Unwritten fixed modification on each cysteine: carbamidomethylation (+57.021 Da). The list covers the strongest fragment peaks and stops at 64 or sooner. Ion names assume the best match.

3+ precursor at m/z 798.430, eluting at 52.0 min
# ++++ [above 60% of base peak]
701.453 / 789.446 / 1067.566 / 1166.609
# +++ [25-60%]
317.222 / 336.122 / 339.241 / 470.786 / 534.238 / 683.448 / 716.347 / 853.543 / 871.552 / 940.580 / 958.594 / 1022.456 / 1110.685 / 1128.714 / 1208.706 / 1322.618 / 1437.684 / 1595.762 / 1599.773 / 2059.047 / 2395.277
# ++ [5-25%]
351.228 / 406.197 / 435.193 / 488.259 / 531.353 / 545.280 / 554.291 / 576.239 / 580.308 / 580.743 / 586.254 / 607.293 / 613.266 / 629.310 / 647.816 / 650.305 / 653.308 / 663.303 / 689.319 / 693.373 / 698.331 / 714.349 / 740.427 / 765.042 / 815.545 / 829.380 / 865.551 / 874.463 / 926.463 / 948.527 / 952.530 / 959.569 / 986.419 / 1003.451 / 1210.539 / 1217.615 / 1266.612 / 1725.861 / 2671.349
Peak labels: 317.22: y3; 531.35: y5; 701.45: y7; 351.23: y7^2; 871.55: y9; 958.59: y10; 1128.71: y12; 829.38: b7; 1003.45: b9; 1322.62: b12; 1067.57: b21^2; 683.45: y7-H2O; 853.54: y9-H2O; 940.58: y10-H2O; 470.79: y10-H2O^2; 1110.69: y12-H2O; 952.53: y19-H2O^2; 986.42: b9-NH3; 2059.05: b20-H2O; 586.25: internal PMDEL
Leading candidate: DKPMDELSSYVGISGLGLTLGLK
ID confidence: toss-up, 45%
Close rivals: DKPMDELSSYVGISGLGLTLGIK (toss-up, 45%)
The sequence fits with Ile and with Leu.
Precursor neutral mass: 2392.268 Da

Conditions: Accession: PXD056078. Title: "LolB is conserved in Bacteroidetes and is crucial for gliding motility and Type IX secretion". In terms of species, the sample is from Flavobacterium johnsoniae. Cleavage enzyme: trypsin. The instrument used was timsTOF Pro.